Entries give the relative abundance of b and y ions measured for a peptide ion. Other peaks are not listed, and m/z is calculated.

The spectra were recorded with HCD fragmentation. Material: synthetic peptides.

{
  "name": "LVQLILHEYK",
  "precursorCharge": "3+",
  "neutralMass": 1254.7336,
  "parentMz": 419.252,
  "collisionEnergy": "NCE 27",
  "mass": [147.113, 213.160, 288.642, 310.176, 341.218, 345.184, 401.727, 439.219, 454.302, 458.269, 522.298, 571.832, 576.278, 689.362, 802.446, 915.530],
  "intensity": [32, 58, 10, 74, 32, 23, 23, 29, 10, 29, 39, 39, 90, 100, 84, 58],
  "annotation": ["y1", "b2", "y4++", "y2", "b3", "y5++", "y6++", "y3", "b4", "y7++", "y8++", "y9++", "y4", "y5", "y6", "y7"]
}

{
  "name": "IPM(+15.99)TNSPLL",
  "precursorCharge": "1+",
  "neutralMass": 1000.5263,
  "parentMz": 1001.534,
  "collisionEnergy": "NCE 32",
  "mass": [211.144, 245.186, 342.239, 358.180, 429.271, 459.227, 543.314, 573.270, 644.361, 660.302, 757.355, 870.439, 888.450],
  "intensity": [64, 7, 100, 18, 30, 20, 3, 32, 8, 60, 11, 27, 46],
  "annotation": ["b2", "y2", "y3", "b3", "y4", "b4", "y5", "b5", "y6", "b6", "b7", "b8", "y8"]
}

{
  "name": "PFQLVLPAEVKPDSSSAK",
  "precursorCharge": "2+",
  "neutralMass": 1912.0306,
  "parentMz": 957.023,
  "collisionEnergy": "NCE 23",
  "mass": [147.113, 245.128, 305.182, 373.187, 479.246, 486.271, 585.340, 608.314, 691.326, 698.424, 795.476, 819.421, 834.962, 866.513, 908.496, 918.489, 995.556, 1047.532, 1094.625, 1118.569, 1215.622, 1222.719, 1328.706, 1427.774, 1434.799, 1540.858],
  "intensity": [1, 3, 1, 24, 5, 29, 46, 1, 14, 58, 2, 6, 9, 2, 4, 5, 2, 3, 4, 3, 100, 3, 38, 12, 3, 5],
  "annotation": ["y1", "b2", "y3", "b3", "y5", "b4", "b5", "y12++", "y7", "b6", "b7", "y8", "y16++", "b8", "y17++", "y9", "b9", "y10", "b10", "y11", "y12", "b11", "y13", "y14", "b13", "y15"]
}

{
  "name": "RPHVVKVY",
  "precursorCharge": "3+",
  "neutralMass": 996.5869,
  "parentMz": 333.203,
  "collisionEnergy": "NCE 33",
  "mass": [182.081, 196.114, 245.648, 254.161, 281.150, 372.724, 391.220, 408.764, 409.245, 490.288, 508.313, 589.357, 607.381, 717.452],
  "intensity": [48, 14, 9, 100, 8, 5, 67, 5, 16, 26, 10, 29, 7, 9],
  "annotation": ["y1", "b3++", "b4++", "b2", "y2", "y6++", "b3", "b7++", "y3", "b4", "y4", "b5", "y5", "b6"]
}

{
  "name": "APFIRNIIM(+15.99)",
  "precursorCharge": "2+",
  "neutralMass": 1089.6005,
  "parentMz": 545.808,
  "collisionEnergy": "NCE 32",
  "mass": [166.053, 169.097, 279.137, 316.166, 350.200, 392.221, 406.742, 429.250, 463.285, 506.264, 510.289, 585.351, 662.365, 699.394, 775.449, 812.478, 922.518, 925.562, 1019.571],
  "intensity": [100, 19, 41, 7, 3, 2, 7, 2, 3, 1, 50, 6, 13, 15, 28, 43, 57, 41, 9],
  "annotation": ["y1", "b2", "y2", "b3", "b6++", "y3", "b7++", "b4", "b8++", "y4", "y8++", "b5", "y5", "b6", "y6", "b7", "y7", "b8", "y8"]
}